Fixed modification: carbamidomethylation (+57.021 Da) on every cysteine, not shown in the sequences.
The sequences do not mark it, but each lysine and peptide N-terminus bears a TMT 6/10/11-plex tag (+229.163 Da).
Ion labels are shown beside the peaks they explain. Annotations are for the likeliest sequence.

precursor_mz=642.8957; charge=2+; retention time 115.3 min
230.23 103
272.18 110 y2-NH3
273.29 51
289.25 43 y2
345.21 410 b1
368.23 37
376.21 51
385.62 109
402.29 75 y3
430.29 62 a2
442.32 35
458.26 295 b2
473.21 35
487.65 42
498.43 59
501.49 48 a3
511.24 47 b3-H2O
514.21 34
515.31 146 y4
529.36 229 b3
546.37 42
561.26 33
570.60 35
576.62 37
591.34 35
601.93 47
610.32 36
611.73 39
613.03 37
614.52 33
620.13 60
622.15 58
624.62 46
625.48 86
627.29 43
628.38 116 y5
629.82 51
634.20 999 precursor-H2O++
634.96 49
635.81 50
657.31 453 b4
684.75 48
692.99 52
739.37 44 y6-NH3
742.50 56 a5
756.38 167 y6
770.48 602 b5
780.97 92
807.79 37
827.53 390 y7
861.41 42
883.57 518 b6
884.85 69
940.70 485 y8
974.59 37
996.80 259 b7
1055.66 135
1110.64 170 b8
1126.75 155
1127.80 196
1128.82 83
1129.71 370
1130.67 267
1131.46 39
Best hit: DLAQILINR
Assignment confidence: 99%
Calculated mass: 1283.7764 Da
Error: +0.3 ppm
Intensity explained: 66%
Bond coverage: 8 of 8
Source protein: Nucleolar protein 1 (PAPYR_1303, A0ABQ8UXL4)
Stretches of unproven order: none

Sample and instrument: Species of origin: Paratrimastix pyriformis. Proteolytic enzyme: trypsin. Spectra were recorded on Orbitrap Fusion using CID fragmentation. MS2 resolution: low (0.5 m/z tolerance).